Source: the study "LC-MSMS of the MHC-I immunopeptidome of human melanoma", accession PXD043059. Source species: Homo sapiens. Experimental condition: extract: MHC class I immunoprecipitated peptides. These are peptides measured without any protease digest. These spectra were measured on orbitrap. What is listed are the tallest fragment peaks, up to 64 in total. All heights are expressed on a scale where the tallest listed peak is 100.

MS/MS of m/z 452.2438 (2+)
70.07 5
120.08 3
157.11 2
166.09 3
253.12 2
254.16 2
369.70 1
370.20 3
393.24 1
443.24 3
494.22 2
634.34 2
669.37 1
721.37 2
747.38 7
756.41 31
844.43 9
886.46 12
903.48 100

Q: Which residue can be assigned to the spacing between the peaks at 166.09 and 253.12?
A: They sit 87.03 apart, and that matches serine (S) (residue mass 87.03).

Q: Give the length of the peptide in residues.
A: Its length is 8 residues.

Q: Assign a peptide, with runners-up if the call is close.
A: RPRPGSSF
Assignment confidence: high

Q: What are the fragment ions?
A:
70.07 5 imm(P)
120.08 3 imm(F)
157.11 2 ?
166.09 3 y1
253.12 2 y2
254.16 2 b2
369.70 1 b7++
370.20 3 ?
393.24 1 b3-NH3
443.24 3 precursor-H2O++
494.22 2 y5
634.34 2 b6-NH3
669.37 1 ?
721.37 2 b7-NH3
747.38 7 y7
756.41 31 ?
844.43 9 ?
886.46 12 ?
903.48 100 precursor

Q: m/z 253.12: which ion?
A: Ion y2 is the peak at m/z 253.12: the last 2 residues (SF), charge 1+.

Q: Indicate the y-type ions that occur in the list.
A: y1, y2, y5 and y7.

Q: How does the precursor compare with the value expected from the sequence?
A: The error is +0.9 ppm relative to the theoretical m/z of 452.2434.

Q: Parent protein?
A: Plexin-C1 (PLXNC1, O60486), residues 98 to 105.